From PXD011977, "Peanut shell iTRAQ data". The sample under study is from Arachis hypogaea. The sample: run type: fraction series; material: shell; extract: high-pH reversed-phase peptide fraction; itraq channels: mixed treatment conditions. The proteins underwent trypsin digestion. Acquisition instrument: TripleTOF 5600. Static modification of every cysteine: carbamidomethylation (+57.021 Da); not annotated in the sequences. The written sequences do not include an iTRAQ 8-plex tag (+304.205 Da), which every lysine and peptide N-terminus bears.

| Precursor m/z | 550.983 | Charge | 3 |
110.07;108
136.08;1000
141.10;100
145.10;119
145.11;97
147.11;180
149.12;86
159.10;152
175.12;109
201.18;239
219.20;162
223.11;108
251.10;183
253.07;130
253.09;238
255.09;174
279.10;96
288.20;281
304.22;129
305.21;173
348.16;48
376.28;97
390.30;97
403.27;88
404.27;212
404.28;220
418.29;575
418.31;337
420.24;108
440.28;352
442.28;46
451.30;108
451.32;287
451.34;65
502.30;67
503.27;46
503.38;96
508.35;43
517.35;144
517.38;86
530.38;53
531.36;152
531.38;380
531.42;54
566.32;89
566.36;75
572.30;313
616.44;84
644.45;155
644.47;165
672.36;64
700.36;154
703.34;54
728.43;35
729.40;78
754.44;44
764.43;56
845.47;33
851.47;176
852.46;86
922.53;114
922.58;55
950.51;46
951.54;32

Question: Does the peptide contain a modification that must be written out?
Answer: No modifications to list.

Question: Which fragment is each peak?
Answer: 451.32 is y1; 729.40 is y3; 418.29 is b1; 531.38 is b2; 644.47 is b3; 390.30 is a1; 503.38 is a2; 136.08 is immonium Y; 305.21 is intact tag

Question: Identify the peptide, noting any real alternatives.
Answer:
#1 LLLYDYDK | 0.90

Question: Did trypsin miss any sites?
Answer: No missed sites.

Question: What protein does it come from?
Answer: Ubiquitin-like modifier-activating enzyme 5 (Ahy_B09g094609, A0A444XBY6), residues 112 to 119; it is shared, with other genes numbering 1.

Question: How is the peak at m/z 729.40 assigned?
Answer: The m/z 729.40 peak is y3, meaning the last 3 residues (YDK), charge 1+.

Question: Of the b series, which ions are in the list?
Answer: b1, b2 and b3.